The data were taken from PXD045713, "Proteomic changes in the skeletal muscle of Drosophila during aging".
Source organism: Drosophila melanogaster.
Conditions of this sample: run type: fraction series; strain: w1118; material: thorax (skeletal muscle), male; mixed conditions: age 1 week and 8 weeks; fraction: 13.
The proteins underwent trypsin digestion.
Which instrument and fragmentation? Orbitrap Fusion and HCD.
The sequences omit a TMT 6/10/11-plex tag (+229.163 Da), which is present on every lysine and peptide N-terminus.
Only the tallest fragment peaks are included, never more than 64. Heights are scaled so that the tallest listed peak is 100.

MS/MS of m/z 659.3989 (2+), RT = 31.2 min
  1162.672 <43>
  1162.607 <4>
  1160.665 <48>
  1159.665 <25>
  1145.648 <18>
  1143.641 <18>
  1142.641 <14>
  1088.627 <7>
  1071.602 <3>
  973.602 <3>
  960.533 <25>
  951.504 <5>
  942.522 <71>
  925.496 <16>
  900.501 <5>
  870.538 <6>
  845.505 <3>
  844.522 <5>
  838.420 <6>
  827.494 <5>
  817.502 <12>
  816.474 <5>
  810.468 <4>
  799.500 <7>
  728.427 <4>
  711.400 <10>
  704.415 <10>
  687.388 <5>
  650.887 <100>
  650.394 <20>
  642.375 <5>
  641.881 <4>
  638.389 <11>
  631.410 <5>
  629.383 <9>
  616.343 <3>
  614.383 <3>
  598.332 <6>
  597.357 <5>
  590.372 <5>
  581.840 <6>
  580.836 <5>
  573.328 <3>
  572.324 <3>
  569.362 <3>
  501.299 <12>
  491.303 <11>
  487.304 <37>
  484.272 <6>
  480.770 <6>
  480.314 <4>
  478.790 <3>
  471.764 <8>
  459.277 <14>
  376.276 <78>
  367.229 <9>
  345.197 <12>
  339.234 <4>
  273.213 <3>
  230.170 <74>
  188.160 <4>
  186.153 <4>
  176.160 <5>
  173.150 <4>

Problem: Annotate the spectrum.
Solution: intact tag at 230.17 | b(1) at 345.20 | y(1) at 376.28 | b(6)++ at 471.76 | y(6)-NH3++ at 478.79 | b(2)-NH3 at 484.27 | y(6)++ at 487.30 | y(2) at 491.30 | b(2) at 501.30 | y(3) at 590.37 | b(3)-NH3 at 597.36 | b(3) at 614.38 | precursor-H2O++ at 650.39 | precursor-NH3++ at 650.89 | y(4)-NH3 at 687.39 | y(4) at 704.42 | b(4)-NH3 at 711.40 | b(4) at 728.43 | a(5) at 799.50 | b(5)-NH3 at 810.47 | y(5) at 817.50 | b(5) at 827.49 | b(6)-NH3 at 925.50 | b(6) at 942.52 | y(6) at 973.60

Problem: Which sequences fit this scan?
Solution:
1. DRLNVDK, secure, 99%

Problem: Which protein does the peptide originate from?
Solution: Fasciclin-1 (Fas1, P10674), residues 393 to 399.